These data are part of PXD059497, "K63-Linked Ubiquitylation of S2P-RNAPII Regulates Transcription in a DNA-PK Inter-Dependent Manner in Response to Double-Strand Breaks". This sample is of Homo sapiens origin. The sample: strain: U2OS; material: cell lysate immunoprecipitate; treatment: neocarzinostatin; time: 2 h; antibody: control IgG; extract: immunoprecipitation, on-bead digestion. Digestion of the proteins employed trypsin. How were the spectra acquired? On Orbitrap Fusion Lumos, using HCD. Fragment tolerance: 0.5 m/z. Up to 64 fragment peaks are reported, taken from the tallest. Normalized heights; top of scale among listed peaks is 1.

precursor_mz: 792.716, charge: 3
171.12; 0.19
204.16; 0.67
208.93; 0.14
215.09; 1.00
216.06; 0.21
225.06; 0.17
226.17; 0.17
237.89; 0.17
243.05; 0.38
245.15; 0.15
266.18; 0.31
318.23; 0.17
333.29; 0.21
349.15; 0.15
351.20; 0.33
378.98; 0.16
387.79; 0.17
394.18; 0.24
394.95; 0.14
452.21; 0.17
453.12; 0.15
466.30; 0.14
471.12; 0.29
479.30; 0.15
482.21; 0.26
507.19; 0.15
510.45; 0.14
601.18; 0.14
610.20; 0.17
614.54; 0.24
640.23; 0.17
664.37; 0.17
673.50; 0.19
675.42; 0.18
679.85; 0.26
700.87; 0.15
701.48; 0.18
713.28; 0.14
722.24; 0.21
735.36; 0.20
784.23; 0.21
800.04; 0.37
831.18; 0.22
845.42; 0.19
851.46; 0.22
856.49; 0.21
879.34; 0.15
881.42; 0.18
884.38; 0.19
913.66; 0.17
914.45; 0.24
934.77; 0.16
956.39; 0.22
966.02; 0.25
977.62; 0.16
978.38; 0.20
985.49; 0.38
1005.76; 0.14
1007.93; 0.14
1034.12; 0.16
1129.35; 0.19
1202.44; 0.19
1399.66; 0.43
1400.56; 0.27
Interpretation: ELLDLHKQPTSEANC[+57.0215]SAMFGK
Match probability: 99%
Share of listed intensity explained: 37% | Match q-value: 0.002 | From protein: Sister chromatid cohesion protein PDS5 homolog A (PDS5A, Q29RF7) | Protein's organism: Homo sapiens
Identified fragments:
171.12; 0.19 [n/a]
204.16; 0.67 [y2]
208.93; 0.14 [n/a]
215.09; 1.00 [a2]
216.06; 0.21 [n/a]
225.06; 0.17 [b2-18]
226.17; 0.17 [n/a]
237.89; 0.17 [n/a]
243.05; 0.38 [b2]
245.15; 0.15 [n/a]
266.18; 0.31 [n/a]
318.23; 0.17 [n/a]
333.29; 0.21 [n/a]
349.15; 0.15 [n/a]
351.20; 0.33 [y3]
378.98; 0.16 [n/a]
387.79; 0.17 [n/a]
394.18; 0.24 [n/a]
394.95; 0.14 [n/a]
452.21; 0.17 [n/a]
453.12; 0.15 [n/a]
466.30; 0.14 [n/a]
471.12; 0.29 [b4]
479.30; 0.15 [n/a]
482.21; 0.26 [y4]
507.19; 0.15 [n/a]
510.45; 0.14 [n/a]
601.18; 0.14 [y11^2+]
610.20; 0.17 [n/a]
614.54; 0.24 [n/a]
640.23; 0.17 [y6]
664.37; 0.17 [n/a]
673.50; 0.19 [n/a]
675.42; 0.18 [n/a]
679.85; 0.26 [n/a]
700.87; 0.15 [n/a]
701.48; 0.18 [n/a]
713.28; 0.14 [n/a]
722.24; 0.21 [n/a]
735.36; 0.20 [n/a]
784.23; 0.21 [n/a]
800.04; 0.37 [y7]
831.18; 0.22 [n/a]
845.42; 0.19 [n/a]
851.46; 0.22 [n/a]
856.49; 0.21 [n/a]
879.34; 0.15 [n/a]
881.42; 0.18 [n/a]
884.38; 0.19 [n/a]
913.66; 0.17 [n/a]
914.45; 0.24 [y8]
934.77; 0.16 [n/a]
956.39; 0.22 [n/a]
966.02; 0.25 [n/a]
977.62; 0.16 [b8]
978.38; 0.20 [n/a]
985.49; 0.38 [y9]
1005.76; 0.14 [n/a]
1007.93; 0.14 [n/a]
1034.12; 0.16 [n/a]
1129.35; 0.19 [n/a]
1202.44; 0.19 [n/a]
1399.66; 0.43 [y13]
1400.56; 0.27 [y13 isotope]